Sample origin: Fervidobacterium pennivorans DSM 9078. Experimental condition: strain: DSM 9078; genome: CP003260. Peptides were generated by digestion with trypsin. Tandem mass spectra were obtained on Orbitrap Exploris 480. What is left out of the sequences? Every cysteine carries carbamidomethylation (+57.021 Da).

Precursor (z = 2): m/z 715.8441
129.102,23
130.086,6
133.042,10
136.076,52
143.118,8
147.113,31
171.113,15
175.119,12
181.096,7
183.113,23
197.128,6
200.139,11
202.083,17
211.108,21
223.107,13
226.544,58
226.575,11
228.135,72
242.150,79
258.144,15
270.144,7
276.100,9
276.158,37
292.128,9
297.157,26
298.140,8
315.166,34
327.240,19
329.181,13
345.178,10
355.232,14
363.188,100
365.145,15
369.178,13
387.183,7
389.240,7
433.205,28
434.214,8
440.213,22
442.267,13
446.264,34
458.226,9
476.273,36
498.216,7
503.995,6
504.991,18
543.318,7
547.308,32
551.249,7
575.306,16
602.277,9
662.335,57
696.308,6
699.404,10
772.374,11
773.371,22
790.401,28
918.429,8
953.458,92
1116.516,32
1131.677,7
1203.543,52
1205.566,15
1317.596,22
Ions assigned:
y1	147.113
y2	276.158
y3	389.240
y4	446.264
y5	575.306
y6	662.335
y7	790.401
y8	953.458
y9	1116.516
y10	1203.543
y10²⁺	602.277
y11	1317.596
b2	228.135
b3	315.166
y1-H2O	129.102
y1-NH3	130.086
y2-H2O	258.144
y7-H2O	772.374
y7-NH3	773.371
y7-NH3²⁺	387.183
b2-NH3	211.108
b3-H2O	297.157
b3-NH3	298.140
a2	200.139
int(GL-CO)	143.118
int(GL)	171.113
int(NS)	202.083
int(YQ)	292.128
int(NSY)	365.145
imm(Y)	136.076
Top hit: INSYYQSEGLEK
Estimated confidence: 0.99
Also possible: -
Mods: none | Molecular formula: C63H95N15O23 | Theoretical neutral mass: 1429.6725 Da | Cleavages seen: 11 of 11 | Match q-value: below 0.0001 | Taxon: Fervidobacterium pennivorans | Observed mass: 1429.674 Da